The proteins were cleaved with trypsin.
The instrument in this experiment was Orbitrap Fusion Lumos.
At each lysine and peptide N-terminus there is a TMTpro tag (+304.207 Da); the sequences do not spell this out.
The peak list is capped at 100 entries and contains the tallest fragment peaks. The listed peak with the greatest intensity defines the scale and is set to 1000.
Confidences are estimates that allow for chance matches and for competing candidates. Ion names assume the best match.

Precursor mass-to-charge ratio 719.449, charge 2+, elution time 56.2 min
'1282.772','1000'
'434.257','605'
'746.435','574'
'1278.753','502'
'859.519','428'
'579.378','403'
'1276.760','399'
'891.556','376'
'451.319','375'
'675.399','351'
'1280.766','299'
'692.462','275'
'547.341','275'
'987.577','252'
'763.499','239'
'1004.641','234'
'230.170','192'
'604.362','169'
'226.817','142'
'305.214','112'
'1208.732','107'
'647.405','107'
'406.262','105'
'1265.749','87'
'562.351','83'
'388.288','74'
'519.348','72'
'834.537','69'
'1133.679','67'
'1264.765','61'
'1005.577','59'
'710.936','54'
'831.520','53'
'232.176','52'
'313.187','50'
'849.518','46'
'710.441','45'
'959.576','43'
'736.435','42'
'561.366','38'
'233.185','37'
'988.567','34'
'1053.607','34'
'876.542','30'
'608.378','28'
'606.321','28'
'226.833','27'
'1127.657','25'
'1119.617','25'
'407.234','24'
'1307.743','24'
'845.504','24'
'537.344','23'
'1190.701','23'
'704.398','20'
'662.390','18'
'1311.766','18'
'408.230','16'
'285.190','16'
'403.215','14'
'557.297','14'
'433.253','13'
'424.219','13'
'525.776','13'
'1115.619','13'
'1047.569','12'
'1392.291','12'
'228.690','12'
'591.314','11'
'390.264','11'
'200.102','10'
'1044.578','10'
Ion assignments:
mz,ion
451.319,y1 +K
579.378,y2 +Q
692.462,y3 +I
763.499,y4 +A
834.537,y5 +A
891.556,y6 +G
1004.641,y7 +I
434.257,b1 +E
547.341,b2 +I
604.362,b3 +G
675.399,b4 +A
746.435,b5 +A
859.519,b6 +I
987.577,b7 +Q
561.366,y2-H2O
562.351,y2-NH3
406.262,a1
519.348,a2
647.405,a4
831.520,a6
710.441,precursor-H2O 2+
710.936,precursor-NH3 2+
200.102,internal GAA
313.187,internal AIQ
305.214,tag ion
Interpretation: EIGAAIQK
Probability correct: 99%
Chemical formula: C52[13C]14H114N12[15N]4O18; Theoretical neutral mass: 1436.8848 Da; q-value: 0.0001; Neutral mass: 1436.883 Da; Order taken from the database: none